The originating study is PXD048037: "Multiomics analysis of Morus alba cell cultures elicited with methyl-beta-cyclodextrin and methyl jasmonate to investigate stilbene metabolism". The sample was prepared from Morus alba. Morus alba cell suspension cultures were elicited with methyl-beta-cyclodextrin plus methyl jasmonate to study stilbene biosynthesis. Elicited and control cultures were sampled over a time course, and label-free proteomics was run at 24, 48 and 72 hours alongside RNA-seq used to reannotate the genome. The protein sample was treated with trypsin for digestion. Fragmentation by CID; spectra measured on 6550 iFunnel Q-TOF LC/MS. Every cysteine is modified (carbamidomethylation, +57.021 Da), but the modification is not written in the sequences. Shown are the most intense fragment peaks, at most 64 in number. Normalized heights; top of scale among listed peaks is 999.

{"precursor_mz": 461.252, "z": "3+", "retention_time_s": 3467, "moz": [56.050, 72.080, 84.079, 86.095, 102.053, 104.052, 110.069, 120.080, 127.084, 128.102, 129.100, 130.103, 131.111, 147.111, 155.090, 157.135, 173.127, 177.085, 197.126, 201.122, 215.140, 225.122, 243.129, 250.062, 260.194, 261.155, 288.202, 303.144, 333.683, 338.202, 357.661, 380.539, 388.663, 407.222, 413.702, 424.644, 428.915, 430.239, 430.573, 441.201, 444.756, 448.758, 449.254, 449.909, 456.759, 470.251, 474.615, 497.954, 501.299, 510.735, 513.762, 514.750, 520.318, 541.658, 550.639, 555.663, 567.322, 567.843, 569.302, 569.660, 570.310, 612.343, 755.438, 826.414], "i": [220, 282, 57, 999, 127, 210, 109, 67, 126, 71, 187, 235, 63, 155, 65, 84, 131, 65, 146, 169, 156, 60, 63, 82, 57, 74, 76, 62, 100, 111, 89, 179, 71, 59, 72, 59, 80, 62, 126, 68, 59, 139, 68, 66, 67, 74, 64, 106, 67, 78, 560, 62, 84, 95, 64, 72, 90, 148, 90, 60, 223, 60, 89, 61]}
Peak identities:
imm(L/I): 86.095
a1+: 102.053
imm(H): 110.069
y1+: 147.111
y2-NH3+: 201.122
a2+: 215.140
b2-H2O+: 225.122
b3-H2O+: 338.202
y10+++: 380.539
y7++: 413.702
y8++: 470.251
y9++: 513.762
y10++: 570.310
y7+: 826.414
Leading candidate: ELLSLLEHDNAK
Estimated confidence: strong
PTMs: none
Theoretical neutral mass: 1380.7249 Da
Matched intensity: 39%
Bonds covered: 5 of 11
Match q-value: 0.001